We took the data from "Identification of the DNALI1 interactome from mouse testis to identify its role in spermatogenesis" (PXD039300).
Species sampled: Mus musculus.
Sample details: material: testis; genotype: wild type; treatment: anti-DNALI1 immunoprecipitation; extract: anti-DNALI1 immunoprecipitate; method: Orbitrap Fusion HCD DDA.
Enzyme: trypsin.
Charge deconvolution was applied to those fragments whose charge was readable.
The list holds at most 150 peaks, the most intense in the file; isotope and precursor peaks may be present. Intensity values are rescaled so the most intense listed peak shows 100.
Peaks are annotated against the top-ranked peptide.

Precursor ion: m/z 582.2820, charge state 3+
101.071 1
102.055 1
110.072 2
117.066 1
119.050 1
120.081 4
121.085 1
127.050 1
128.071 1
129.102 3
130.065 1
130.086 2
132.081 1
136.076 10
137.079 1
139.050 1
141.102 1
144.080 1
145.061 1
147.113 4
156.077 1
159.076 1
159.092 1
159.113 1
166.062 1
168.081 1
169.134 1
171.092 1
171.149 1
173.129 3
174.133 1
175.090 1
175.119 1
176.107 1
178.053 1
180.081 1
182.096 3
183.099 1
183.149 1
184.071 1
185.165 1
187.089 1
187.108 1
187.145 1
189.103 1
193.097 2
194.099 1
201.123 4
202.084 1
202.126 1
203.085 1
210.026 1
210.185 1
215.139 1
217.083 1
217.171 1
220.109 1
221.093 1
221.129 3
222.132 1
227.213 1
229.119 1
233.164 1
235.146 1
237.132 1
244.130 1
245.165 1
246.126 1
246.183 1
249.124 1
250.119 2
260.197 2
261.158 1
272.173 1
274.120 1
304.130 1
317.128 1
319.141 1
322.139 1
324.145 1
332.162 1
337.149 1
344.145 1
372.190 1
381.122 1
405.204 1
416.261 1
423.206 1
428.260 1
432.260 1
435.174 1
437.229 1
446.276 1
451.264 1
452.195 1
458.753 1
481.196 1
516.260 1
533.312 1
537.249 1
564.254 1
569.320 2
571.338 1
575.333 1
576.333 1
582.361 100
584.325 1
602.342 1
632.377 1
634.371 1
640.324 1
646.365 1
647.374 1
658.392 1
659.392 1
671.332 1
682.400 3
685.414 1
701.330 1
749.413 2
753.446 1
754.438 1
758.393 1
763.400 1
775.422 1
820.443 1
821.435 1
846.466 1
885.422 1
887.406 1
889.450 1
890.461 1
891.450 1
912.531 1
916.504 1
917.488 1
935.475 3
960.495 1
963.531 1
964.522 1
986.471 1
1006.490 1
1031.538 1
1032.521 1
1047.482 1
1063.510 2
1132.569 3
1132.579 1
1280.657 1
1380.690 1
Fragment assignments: 147.113 is y1 +K, 246.183 is y2 +V, 432.260 is y3 +W, 569.320 is y4 +H, 682.400 is y5 +L, 753.446 is y6 +A, 916.504 is y7 +Y, 458.753 is y7^2, 1031.538 is y8 +D, 1132.579 is y9 +T, 640.324 is y10^2 +F, 1380.690 is y11 +T, 145.061 is b2 +GS, 202.084 is b3 +G, 129.102 is y1-H2O, 130.086 is y1-NH3, 127.050 is b2-H2O, 184.071 is b3-H2O, 117.066 is a2, 304.130 is GYT-H2O internal, 322.139 is GYT internal, 437.229 is LHW internal, 110.072 is imm. H, 120.081 is imm. F, 136.076 is imm. Y, 159.092 is imm. W, 121.085 is imm. F M+1, 137.079 is imm. Y M+1
Best match: GSGYTFTDYALHWVK
Conf.: very high, 99%
PTMs: none; Chemical formula: C83H113N19O23; Calculated mass: 1743.8257 Da; Precursor mass error: -0.9 ppm; Bond coverage: 13 of 14; Protein match: Igh protein (Igh, Q32NZ5); Location: 43-57; Measured neutral mass: 1743.824 Da